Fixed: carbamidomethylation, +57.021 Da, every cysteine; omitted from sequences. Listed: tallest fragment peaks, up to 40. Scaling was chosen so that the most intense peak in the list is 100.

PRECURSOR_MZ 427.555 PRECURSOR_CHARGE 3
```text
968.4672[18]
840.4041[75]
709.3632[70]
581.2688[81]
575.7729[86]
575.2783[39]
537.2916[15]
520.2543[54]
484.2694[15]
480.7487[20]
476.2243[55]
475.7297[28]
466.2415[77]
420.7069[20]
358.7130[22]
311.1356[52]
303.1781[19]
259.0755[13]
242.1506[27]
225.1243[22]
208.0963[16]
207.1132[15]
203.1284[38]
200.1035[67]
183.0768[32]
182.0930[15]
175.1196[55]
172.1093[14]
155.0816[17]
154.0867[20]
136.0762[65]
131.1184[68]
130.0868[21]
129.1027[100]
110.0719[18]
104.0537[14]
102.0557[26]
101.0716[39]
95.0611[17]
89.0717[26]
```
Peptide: LQAQMKDYQR
Probability: 99%
Modified residues: none; Chemical formula: C54H89N17O17S; Monoisotopic mass: 1279.6343 Da; Share of listed intensity explained: 62%; Backbone bonds with an ion: 8 of 9; Neutral mass: 1279.643 Da
Ion assignments: 101.0716 = imm(Q), 104.0537 = imm(M), 136.0762 = imm(Y), 172.1093 = int. QA-CO, 175.1196 = y(1), 200.1035 = int. QA, 225.1243 = b(2)-NH3, 242.1506 = b(2), 303.1781 = y(2), 420.7069 = y(6)^2+, 466.2415 = y(3), 475.7297 = y(7)-H2O^2+, 476.2243 = y(7)-NH3^2+, 520.2543 = y(8)^2+, 575.2783 = y(9)-H2O^2+, 575.7729 = y(9)-NH3^2+, 581.2688 = y(4), 709.3632 = y(5), 840.4041 = y(6), 968.4672 = y(7)

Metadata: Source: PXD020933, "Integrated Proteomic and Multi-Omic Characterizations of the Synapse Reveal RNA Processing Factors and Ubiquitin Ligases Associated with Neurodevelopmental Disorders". Species listed for the study: Homo sapiens and Mus musculus. The sample: material: cortex; genotype: wild type; treatment: immunoprecipitation with anti-CUL3; time: adult; extract: immunoprecipitate. Peptides were produced with trypsin as the protease. Fragmentation by HCD; spectra measured on Q Exactive.